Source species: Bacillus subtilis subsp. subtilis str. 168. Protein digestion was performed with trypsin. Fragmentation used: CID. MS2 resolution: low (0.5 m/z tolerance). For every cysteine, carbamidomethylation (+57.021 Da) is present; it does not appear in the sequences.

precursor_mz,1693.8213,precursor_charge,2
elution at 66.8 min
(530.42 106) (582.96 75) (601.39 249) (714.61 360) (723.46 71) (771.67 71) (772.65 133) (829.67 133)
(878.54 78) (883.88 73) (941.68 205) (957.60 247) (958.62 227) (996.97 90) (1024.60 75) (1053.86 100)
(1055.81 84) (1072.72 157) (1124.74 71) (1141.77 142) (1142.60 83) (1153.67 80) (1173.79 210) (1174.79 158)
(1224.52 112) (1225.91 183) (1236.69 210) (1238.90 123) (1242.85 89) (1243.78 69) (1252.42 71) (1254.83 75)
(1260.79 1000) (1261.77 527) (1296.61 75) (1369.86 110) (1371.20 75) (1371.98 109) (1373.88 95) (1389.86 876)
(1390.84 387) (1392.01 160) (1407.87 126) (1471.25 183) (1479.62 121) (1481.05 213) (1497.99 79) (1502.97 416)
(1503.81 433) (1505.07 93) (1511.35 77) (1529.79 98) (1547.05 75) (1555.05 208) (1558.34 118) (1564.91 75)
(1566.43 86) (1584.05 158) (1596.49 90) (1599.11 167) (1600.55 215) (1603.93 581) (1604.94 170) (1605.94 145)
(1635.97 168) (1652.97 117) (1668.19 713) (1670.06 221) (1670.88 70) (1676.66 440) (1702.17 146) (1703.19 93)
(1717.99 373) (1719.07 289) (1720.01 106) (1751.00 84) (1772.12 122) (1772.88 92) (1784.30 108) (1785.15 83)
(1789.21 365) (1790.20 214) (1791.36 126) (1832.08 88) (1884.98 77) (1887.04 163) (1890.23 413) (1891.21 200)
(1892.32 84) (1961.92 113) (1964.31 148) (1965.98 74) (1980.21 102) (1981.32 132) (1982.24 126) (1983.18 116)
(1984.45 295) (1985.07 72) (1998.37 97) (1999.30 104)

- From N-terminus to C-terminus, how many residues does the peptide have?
  Peptide length = 30 residues.

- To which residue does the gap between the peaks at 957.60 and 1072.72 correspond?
  The observed gap, 115.12, agrees with the residue mass of aspartate (D), 115.03.

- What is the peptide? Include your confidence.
  SDLLQDVNQQLDQTANTLESTDQDIANQIR
Assignment confidence: 99%

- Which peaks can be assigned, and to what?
  y11 1260.79 | y12 1389.86 | y14 1603.93 | y11 M+1 1261.77 | y13 M+1 1503.81 | y13 1502.97 | y17 1890.23 | y12 M+1 1390.84 | y15 1717.99 | y16 1789.21 | y6 714.61 | y15 M+1 1719.07 | y5 601.39 | y8 957.60 | b15 1670.06 | y16 M+1 1790.20 | y10 1173.79 | y17 M+1 1891.21 | y14 M+1 1604.94 | y10 M+1 1174.79 | y9 1072.72 | b10 1141.77 | y7 829.67 | b18-H2O M+1 1981.32 | b15-NH3 1652.97 | b12 1369.86 | y4 530.42 | b18-H2O 1980.21 | y11-H2O or y22-H2O^2 1242.85 | b10 M+1 1142.60 | b13 1497.99 | b17 1884.98 | b11 1254.83 | b7 771.67 | b10-NH3 1124.74 | b15 M+1 1670.88